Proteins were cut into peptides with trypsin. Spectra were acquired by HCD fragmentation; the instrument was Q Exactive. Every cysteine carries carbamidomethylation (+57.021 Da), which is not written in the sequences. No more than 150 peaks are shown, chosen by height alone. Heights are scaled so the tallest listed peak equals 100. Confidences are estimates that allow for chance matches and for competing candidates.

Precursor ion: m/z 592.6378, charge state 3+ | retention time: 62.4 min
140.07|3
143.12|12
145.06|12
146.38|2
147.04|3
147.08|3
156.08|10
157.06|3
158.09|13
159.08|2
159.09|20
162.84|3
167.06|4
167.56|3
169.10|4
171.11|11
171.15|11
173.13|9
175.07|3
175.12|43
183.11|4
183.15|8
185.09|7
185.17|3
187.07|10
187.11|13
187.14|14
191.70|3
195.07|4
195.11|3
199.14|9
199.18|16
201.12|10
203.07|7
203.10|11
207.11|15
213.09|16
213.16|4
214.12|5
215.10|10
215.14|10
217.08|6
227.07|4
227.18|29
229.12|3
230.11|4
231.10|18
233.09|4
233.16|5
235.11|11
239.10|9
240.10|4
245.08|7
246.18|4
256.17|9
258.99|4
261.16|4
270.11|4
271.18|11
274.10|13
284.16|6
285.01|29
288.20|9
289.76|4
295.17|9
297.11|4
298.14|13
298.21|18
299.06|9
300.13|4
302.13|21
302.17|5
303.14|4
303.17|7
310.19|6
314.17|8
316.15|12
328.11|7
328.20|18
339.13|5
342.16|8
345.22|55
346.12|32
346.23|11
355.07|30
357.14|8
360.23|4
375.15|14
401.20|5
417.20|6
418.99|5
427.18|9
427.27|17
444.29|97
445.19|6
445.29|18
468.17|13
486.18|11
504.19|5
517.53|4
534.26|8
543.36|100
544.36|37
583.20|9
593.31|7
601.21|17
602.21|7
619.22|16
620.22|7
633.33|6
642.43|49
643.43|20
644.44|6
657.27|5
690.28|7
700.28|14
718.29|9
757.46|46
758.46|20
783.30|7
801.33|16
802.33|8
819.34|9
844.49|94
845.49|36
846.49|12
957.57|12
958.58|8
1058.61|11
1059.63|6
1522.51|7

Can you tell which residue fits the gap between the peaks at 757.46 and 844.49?
The difference is 87.03, which corresponds to serine (S), residue mass 87.03.

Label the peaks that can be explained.
- y1+, 175.12
- y2+, 288.20
- y3+, 345.22
- y4+, 444.29
- y5+, 543.36
- y6+, 642.43
- y7+, 757.46
- y8+, 844.49
- y9+, 957.57
- y10+, 1058.61
- b2+, 145.06
- b3+, 274.10
- b4+, 375.15
- b5+, 504.19
- b6+, 619.22
- b7+, 718.29
- b8+, 819.34
- y1-NH3+, 158.09
- y2-NH3+, 271.18
- y3-NH3+, 328.20
- y4-NH3+, 427.27
- b4-H2O+, 357.14
- b5-H2O+, 486.18
- b6-H2O+, 601.21
- b7-H2O+, 700.28
- b8-H2O+, 801.33
- int(GI-CO), 143.12
- int(GI), 171.11
- int(VV-CO), 171.15
- int(VT-CO), 173.13
- int(SD-CO), 175.07
- int(VT-H2O), 183.11
- int(GE), 187.07
- int(DV-CO), 187.11
- int(TI-CO), 187.14
- int(VV), 199.14
- int(VT), 201.12
- int(SD), 203.07
- int(ET-CO), 203.10
- int(ET-H2O), 213.09
- int(DV), 215.10
- int(TI), 215.14
- int(ED-CO), 217.08
- int(ED-H2O), 227.07
- int(ET), 231.10
- int(ED), 245.08
- int(VVG), 256.17
- int(DVT-H2O), 298.14
- int(VVV), 298.21
- int(SDV), 302.13
- int(DVV), 314.17
- int(DVT), 316.15
- int(TED-H2O), 328.11
- int(TED), 346.12
- int(SDVV), 401.20
- int(TISD), 417.20
- int(TEDV), 445.19
- int(SDV) isotope, 303.14
- y3+ isotope, 346.23
- y4+ isotope, 445.29
- y5+ isotope, 544.36
- b6+ isotope, 620.22
- y6+ isotope, 643.43
- y6+ 2nd isotope, 644.44
- y7+ isotope, 758.46
- b8-H2O+ isotope, 802.33
- y8+ isotope, 845.49
- y8+ 2nd isotope, 846.49
- y9+ isotope, 958.58

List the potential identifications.
1) SGETEDVTISDVVVGIR: 0.99